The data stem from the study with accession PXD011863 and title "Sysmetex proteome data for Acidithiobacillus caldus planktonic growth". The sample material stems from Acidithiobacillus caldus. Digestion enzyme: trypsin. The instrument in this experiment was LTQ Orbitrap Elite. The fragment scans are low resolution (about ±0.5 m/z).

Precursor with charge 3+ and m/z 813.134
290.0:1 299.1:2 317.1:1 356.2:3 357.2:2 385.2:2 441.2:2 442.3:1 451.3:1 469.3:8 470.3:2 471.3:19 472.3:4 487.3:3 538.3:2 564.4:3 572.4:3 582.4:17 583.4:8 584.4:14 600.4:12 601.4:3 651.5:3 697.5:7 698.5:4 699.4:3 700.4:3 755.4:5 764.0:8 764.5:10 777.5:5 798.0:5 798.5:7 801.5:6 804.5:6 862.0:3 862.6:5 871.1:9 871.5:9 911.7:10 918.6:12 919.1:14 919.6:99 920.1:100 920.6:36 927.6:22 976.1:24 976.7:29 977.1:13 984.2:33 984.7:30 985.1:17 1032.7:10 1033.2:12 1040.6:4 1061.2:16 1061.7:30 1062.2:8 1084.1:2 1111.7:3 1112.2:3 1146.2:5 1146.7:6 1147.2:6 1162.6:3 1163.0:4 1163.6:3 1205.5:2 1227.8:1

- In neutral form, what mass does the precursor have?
  Using (m/z − 1.00728) × 3, the mass is 2436.380 Da.

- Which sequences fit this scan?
  #1 SGATGLLPGMVSRGELLTLLPNLK (0.98)

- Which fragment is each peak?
    471.3 y4
  584.4 y5
  798.5 y7
  911.7 y8
  919.6 y17²⁺
  976.1 y18²⁺
  1061.2 y20²⁺
  1111.7 y21²⁺
  1147.2 y22²⁺
  487.3 b6
  600.4 b7
  764.0 b16²⁺
  927.6 b19²⁺
  984.2 b20²⁺
  1146.2 b23²⁺
  469.3 b6-H2O
  582.4 b7-H2O
  918.6 b19-H2O²⁺
  572.4 a7
  871.1 b18²⁺ or y16²⁺
  1032.7 y19²⁺ or b21²⁺
  470.3 b6-H2O iso1
  472.3 y4 iso1
  583.4 b7-H2O iso1
  601.4 b7 iso1